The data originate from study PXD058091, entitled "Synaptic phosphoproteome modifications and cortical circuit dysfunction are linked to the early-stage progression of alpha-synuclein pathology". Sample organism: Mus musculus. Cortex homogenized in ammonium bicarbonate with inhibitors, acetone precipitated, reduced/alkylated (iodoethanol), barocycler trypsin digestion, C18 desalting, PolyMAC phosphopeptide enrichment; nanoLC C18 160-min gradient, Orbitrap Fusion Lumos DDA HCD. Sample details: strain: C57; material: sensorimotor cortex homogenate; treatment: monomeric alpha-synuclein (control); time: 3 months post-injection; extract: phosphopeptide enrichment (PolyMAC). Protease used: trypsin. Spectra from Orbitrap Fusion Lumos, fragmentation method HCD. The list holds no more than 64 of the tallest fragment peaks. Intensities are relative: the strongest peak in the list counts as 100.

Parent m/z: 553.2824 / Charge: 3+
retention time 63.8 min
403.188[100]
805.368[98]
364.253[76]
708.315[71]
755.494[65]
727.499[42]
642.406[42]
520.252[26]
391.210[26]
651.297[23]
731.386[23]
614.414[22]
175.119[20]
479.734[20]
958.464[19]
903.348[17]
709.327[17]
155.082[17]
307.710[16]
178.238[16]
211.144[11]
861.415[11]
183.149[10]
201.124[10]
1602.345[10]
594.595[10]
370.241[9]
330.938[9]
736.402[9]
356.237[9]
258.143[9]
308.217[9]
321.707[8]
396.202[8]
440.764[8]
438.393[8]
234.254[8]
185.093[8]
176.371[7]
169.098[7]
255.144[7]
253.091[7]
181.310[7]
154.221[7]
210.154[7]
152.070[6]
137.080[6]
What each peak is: 175.12 = y1; 903.35 = y7; 642.41 = b5; 321.71 = b5++; 755.49 = b6; 391.21 = y3-H3PO4; 520.25 = y4-H3PO4; 651.30 = y5-H3PO4; 708.32 = y6-H3PO4; 805.37 = y7-H3PO4; 403.19 = y7-H3PO4++; 614.41 = a5; 727.50 = a6; 155.08 = PG internal; 183.15 = PI-CO internal; 211.14 = PI internal
Rank 1: FKRPIIPGMEFS(ph)R (secure)
PTMs: phosphorylation on S12
Calculated monoisotopic mass: 1656.8211 Da
Precursor error: +2.6 ppm
Explained intensity: 61%
Backbone bonds with an ion: 3 of 12
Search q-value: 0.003
Stretches of unproven order: F1-I5, P7-S12